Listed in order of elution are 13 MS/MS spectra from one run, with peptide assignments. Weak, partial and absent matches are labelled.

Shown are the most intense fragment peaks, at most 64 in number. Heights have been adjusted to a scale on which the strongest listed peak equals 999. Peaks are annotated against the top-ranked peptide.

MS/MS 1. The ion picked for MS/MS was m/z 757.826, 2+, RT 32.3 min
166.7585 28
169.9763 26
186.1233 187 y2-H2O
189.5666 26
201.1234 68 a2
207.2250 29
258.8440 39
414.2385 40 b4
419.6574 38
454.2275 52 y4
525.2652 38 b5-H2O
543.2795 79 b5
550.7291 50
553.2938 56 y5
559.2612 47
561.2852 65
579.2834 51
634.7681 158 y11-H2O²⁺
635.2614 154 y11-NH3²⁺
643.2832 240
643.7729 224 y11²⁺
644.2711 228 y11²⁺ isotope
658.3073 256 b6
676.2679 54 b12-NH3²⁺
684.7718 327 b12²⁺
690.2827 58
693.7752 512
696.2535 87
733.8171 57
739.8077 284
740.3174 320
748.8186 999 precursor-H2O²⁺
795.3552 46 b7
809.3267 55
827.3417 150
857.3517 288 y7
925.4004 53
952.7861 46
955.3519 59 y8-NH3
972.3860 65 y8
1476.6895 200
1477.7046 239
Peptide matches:
1. VEGKEDHEVYSGK with a calcium ion in place of two protons (+37.947 Da); the site is not settled, 0.90
Observed mass: 1513.637 Da

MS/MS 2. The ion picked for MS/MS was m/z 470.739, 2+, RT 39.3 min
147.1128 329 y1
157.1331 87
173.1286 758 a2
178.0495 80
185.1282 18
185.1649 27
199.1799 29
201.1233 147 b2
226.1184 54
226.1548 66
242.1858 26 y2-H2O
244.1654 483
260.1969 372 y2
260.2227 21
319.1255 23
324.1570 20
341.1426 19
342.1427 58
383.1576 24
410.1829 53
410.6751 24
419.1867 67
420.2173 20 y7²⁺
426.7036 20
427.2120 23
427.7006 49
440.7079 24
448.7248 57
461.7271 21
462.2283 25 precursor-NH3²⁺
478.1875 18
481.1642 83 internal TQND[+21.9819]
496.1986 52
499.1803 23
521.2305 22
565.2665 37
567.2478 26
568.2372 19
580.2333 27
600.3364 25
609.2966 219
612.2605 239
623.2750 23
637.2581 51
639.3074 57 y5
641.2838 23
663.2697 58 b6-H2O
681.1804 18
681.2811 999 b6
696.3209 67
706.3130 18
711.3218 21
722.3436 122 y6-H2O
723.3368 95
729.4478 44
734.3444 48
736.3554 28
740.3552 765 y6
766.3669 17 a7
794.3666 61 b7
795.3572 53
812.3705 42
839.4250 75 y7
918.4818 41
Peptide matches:
1. TVTQNDLK + a sodium ion in place of a proton (+21.982 Da) (site open), 0.90
Observed mass: 939.463 Da

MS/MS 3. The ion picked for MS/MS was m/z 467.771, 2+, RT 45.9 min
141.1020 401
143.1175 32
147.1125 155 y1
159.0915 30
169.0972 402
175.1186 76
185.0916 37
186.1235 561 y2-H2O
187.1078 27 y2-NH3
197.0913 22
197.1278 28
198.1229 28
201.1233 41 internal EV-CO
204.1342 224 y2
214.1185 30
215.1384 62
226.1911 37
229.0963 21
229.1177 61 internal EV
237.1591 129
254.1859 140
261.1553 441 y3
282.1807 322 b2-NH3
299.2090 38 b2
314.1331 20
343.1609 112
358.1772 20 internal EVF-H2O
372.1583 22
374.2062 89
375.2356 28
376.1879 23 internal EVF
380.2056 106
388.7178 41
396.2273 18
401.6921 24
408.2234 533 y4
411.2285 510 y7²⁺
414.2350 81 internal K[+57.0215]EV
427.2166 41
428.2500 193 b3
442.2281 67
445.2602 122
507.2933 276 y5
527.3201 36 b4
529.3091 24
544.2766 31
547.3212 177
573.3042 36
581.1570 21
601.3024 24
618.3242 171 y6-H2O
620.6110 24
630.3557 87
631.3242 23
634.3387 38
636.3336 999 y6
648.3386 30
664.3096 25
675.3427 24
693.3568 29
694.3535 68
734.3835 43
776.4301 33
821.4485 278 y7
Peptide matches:
1. LK[+57.0215]EVFGGK, 0.75
2. something unlisted, 0.25
Observed mass: 933.527 Da

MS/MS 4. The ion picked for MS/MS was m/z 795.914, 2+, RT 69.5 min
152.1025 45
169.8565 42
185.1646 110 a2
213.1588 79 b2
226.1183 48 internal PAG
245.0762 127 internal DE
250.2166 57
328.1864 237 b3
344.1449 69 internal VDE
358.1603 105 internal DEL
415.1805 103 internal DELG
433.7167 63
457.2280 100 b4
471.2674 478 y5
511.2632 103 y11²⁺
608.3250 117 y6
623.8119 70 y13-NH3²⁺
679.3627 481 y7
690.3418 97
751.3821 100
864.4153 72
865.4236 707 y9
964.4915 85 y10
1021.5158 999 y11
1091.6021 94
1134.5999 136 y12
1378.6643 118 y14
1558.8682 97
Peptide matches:
1. IVDELGVADAHPAGAR, 0.99
Theoretical neutral mass: 1589.8162 Da
Observed mass: 1589.813 Da
Residues the ladder does not order: I1-V2, A8-D9, P12-R16

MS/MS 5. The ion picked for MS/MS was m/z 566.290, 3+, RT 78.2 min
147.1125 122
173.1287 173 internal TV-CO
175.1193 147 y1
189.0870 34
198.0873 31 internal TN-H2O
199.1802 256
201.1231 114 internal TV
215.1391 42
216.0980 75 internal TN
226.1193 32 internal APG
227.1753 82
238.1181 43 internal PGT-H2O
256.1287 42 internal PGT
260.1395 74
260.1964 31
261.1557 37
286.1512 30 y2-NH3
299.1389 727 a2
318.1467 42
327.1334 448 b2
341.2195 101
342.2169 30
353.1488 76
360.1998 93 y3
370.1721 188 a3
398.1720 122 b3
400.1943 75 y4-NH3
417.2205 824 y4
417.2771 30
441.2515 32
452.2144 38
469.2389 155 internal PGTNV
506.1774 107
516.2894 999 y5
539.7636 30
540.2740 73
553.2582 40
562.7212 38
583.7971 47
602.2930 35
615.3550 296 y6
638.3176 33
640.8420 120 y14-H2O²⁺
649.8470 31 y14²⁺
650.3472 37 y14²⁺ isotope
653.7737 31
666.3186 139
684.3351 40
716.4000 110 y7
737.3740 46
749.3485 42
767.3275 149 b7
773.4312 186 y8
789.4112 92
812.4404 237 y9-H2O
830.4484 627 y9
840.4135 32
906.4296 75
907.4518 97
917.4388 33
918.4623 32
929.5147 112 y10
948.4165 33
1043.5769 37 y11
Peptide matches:
1. YYAPGTNVGGTVVGGQR at M+1, 0.99
Theoretical neutral mass: 1694.8376 Da
Observed mass: 1695.848 Da (M+1 peak)
Residues the ladder does not order: P4-T6, G15-Q16

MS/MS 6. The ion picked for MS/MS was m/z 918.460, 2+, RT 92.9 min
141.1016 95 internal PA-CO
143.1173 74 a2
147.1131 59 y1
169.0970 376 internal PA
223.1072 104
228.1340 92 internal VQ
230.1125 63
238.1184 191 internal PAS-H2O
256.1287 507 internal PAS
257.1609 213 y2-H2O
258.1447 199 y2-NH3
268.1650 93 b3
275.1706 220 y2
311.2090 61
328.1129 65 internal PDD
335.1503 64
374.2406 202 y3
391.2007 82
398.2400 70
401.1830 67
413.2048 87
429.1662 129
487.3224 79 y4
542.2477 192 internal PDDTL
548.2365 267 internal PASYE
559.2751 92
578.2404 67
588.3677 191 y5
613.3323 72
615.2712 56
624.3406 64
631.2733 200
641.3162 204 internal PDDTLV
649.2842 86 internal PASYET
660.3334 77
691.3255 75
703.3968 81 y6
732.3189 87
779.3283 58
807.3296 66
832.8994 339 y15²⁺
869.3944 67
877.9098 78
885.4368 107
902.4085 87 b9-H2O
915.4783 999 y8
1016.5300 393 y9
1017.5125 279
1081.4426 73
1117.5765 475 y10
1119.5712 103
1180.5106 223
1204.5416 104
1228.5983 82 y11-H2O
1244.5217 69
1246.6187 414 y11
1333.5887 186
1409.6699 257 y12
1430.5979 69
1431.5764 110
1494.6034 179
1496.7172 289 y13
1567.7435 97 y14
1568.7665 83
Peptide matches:
1. GLPASYETTPDDTLVQK at M+1, 0.99
Theoretical neutral mass: 1833.8996 Da
Observed mass: 1834.905 Da (M+1 peak)
Residues the ladder does not order: G1-L2, P10-D11

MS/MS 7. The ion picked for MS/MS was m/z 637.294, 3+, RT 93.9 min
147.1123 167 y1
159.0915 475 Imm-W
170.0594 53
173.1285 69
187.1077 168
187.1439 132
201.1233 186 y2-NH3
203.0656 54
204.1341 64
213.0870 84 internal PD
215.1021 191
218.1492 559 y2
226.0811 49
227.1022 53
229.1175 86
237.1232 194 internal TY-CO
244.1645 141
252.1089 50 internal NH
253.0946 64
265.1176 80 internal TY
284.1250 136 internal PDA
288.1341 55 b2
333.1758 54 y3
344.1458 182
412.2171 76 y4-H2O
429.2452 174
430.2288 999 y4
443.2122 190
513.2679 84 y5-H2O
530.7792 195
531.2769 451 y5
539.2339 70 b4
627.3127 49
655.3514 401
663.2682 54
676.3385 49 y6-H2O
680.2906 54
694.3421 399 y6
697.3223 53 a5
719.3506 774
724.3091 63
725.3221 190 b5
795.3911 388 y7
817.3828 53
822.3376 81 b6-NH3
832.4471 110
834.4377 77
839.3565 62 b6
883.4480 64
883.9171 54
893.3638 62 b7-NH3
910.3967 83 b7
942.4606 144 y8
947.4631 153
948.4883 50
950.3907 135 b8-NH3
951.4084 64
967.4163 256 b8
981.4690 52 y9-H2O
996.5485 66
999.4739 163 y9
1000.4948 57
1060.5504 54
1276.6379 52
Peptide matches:
1. WTNHWNAGFTYTPDAK at M+1, 0.99
Theoretical neutral mass: 1907.8591 Da
Observed mass: 1908.860 Da (M+1 peak)
Residues the ladder does not order: W1-T2, N3-H4

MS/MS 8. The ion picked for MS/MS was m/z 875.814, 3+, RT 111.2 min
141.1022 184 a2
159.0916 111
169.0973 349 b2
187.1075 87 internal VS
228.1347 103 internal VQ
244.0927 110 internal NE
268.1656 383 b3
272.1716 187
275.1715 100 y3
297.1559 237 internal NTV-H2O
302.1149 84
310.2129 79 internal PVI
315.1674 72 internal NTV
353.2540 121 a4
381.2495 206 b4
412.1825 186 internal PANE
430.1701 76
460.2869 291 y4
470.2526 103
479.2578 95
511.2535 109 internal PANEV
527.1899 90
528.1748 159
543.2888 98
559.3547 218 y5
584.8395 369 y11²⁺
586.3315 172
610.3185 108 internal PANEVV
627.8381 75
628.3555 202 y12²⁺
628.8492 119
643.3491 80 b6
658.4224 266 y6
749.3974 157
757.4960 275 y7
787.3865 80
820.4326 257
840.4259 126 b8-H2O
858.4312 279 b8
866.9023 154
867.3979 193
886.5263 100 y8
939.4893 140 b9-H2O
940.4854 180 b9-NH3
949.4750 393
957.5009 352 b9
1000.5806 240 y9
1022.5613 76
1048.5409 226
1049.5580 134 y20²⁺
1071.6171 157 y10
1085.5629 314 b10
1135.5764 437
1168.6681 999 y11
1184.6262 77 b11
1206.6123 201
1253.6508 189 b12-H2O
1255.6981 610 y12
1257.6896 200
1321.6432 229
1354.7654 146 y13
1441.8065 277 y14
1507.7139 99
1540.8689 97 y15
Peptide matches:
1. APVIFDNTVQVSVSPANEVVVK[+57.0215]GAK, 0.40
2. APVIFDNTVQVSVSPANEVVVKGAK[+57.0215], 0.30
3. something unlisted, 0.30
The site of the modification is ambiguous.
Observed mass: 2624.420 Da

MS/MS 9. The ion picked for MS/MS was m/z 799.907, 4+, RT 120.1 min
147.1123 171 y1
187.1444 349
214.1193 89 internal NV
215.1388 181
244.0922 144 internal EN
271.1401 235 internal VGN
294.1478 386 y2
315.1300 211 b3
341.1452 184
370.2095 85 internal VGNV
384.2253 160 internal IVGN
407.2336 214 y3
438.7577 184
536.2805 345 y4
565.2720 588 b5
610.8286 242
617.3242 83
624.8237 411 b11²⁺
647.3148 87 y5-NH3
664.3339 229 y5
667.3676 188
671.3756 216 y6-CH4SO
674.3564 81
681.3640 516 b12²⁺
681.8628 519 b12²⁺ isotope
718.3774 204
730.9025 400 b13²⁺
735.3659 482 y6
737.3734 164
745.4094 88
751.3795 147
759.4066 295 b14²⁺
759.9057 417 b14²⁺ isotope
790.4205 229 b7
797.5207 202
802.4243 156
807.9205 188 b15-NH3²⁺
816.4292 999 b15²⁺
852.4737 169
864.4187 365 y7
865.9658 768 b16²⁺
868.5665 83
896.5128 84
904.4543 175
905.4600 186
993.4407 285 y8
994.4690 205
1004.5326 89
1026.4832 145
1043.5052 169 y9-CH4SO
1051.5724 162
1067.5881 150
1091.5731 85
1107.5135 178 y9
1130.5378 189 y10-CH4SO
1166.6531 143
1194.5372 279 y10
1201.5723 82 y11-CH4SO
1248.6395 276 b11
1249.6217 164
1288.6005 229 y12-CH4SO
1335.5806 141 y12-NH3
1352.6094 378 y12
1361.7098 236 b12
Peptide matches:
1. AENLHPKPDFVIVGNVISASNEEAQELM[+15.9949]K at M+1, 0.99
Theoretical neutral mass: 3194.5918 Da
Observed mass: 3195.599 Da (M+1 peak)
Residues the ladder does not order: A1-N3, L4-H5, P6-K7, P8-V11, S18-A19

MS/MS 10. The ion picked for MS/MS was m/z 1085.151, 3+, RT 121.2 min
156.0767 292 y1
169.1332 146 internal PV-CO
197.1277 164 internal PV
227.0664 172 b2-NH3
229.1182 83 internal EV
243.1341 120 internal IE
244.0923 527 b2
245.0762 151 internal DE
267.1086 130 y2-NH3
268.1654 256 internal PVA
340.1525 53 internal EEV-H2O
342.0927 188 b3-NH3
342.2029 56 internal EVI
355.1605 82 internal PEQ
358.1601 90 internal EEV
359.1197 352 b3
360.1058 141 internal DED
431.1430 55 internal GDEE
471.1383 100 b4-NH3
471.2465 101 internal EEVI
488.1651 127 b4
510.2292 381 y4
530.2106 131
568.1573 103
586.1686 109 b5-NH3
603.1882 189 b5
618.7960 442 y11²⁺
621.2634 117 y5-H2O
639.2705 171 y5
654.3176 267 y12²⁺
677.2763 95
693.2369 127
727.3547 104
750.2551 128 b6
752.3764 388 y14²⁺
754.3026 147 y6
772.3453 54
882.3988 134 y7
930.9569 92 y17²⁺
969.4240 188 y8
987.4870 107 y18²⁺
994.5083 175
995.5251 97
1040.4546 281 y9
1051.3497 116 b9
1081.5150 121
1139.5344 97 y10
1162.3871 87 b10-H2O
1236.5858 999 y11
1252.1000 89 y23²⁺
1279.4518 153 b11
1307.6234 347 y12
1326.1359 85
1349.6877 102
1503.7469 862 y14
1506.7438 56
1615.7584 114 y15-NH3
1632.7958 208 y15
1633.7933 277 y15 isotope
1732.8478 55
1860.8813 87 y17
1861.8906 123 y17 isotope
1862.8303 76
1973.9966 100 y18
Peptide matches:
1. DQDEDFGDEEVIEVEPVAPVASKDEPEQH at M+1, 0.99
Theoretical neutral mass: 3251.4266 Da
Observed mass: 3252.431 Da (M+1 peak)
Residues the ladder does not order: D1-Q2, G7-E9, E10-V11, E13-V14, P16-V17, P26-Q28

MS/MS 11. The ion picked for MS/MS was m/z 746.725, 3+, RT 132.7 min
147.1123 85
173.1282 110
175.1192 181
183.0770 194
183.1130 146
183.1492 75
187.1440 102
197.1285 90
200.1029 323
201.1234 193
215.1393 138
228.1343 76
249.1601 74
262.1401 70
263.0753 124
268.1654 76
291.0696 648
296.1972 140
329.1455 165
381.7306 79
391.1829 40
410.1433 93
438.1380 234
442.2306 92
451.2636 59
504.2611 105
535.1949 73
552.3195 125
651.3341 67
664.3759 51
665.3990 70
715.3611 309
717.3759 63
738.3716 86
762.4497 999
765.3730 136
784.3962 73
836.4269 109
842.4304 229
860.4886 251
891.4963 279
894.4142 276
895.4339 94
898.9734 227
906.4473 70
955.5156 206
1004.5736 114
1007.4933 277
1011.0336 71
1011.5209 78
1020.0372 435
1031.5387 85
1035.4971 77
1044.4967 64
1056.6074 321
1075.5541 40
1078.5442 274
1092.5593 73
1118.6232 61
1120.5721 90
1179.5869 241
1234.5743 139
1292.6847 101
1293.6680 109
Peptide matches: unknown
Observed mass: 2237.153 Da

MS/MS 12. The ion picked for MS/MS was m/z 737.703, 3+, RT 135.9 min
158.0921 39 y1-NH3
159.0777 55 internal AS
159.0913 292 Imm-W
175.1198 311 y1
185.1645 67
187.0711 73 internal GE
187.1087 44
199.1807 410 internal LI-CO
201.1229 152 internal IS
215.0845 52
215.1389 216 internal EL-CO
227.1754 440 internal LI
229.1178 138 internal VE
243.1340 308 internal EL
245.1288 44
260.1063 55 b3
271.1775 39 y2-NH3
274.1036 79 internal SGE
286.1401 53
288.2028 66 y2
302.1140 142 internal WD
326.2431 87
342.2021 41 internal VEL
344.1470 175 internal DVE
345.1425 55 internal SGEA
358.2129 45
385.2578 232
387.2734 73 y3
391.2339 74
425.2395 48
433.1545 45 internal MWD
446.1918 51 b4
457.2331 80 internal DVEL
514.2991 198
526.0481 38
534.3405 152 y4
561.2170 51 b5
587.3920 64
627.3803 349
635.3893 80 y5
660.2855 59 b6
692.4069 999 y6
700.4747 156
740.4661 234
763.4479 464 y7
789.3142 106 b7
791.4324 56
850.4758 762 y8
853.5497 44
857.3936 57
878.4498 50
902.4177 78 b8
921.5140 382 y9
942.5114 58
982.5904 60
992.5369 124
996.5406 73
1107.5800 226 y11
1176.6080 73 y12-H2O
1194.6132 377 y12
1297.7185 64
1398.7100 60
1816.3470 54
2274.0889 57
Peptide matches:
1. GAMWDVELISGEASAGTFVIR at M+2, 0.99
Theoretical neutral mass: 2208.0885 Da
Observed mass: 2210.087 Da (M+2 peak)
Residues the ladder does not order: G1-M3, G11-E12

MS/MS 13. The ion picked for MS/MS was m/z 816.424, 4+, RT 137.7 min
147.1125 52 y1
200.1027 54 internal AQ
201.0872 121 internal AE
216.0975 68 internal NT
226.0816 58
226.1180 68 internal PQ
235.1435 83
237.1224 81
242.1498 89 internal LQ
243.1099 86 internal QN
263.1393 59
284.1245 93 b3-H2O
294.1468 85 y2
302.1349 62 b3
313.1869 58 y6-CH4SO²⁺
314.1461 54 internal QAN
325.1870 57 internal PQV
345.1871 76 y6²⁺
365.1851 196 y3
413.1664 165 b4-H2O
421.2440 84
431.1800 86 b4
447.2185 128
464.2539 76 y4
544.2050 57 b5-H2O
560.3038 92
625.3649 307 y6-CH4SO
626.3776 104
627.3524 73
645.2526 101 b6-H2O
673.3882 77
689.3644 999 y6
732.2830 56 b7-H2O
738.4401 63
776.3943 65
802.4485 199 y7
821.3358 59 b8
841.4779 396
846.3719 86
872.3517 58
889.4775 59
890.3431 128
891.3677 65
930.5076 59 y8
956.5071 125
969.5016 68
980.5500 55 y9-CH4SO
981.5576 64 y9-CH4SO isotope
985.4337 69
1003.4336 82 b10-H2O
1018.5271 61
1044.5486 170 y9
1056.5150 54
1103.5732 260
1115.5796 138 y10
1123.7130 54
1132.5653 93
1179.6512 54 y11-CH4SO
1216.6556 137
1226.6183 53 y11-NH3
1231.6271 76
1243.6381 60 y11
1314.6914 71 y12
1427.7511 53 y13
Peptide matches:
1. ETAEMTSASILQNTAVSVLAQANQLPQVAM[+15.9949]K at M+2, 0.95
Theoretical neutral mass: 3259.6428 Da
Observed mass: 3261.667 Da (M+2 peak)
Residues the ladder does not order: E1-A3, M5-A8, S9-V18, P26-Q27

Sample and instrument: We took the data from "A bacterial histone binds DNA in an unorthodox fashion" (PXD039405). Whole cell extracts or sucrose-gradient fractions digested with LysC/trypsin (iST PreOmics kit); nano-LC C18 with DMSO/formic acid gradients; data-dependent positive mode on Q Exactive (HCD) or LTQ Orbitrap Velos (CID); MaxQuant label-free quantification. Recorded for this sample: organism: Bdellovibrio bacteriovorus; material: cells; extract: whole cell extract; method: Q Exactive, HCD, 120 min gradient. Proteolysis was carried out with trypsin. For these spectra the fragmentation method was HCD.